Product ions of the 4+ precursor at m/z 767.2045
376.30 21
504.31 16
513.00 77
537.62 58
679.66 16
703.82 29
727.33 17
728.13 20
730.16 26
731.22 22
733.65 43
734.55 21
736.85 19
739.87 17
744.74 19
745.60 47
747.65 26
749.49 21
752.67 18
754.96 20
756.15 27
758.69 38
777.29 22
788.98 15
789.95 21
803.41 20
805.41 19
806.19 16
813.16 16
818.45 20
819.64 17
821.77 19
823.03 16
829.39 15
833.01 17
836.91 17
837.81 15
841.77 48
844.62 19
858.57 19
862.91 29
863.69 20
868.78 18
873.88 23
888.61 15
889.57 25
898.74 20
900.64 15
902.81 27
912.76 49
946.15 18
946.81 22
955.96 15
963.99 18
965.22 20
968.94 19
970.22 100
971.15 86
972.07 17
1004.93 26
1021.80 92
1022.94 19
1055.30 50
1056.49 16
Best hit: [+229.1629]-MSPLSIVTALVDK[+229.1629]IDMC[+57.0215]K[+229.1629]K[+229.1629]
Conf.: almost certain
Also possible: none in contention
Calculated monoisotopic mass: 3064.7874 Da; Precursor error: +0.5 ppm; Cleavages seen: 8 of 18; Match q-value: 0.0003; Protein match: Acyl-coenzyme A thioesterase 9, mitochondrial (ACOT9, Q9Y305); Observed mass: 3064.789 Da; Order taken from the database: M1-S5, A9-L10, V11-D15, M16-C17
Explained peaks:
y1+ +K[+229.1629]	376.30
y2+ +K[+229.1629]	733.65
y4++ +MC[+57.0215]	513.00
y9++	912.76
y11++ +AL	1004.93
y12++ +T	1055.30
b5+	745.60
b6+ +I	858.57
b15++	1021.80
y2+ isotope	734.55

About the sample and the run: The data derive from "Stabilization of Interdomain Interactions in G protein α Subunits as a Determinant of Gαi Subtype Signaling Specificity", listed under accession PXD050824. The biological material was derived from Homo sapiens. Proximity-labeling proteomics compared the interaction partners of the closely related G protein subunits Gαi1 and Gαi2 to explain why Gαi1 engages targets such as PDZ-RhoGEF more strongly. Labeled proteins were digested on bead, multiplexed with TMT 11-plex and fractionated, so each run mixes all conditions. On-bead tryptic digestion of proximity-labeled proteins, TMT 11-plex labeling, high-pH reversed-phase fractionation into eight fractions; nanoLC C18 50 cm, Orbitrap Fusion with multinotch SPS-MS3 quantitation. The protein sample was treated with trypsin for digestion. The instrument was Orbitrap Fusion, and the fragmentation method was CID. The fragment scans are low resolution (about ±0.5 m/z).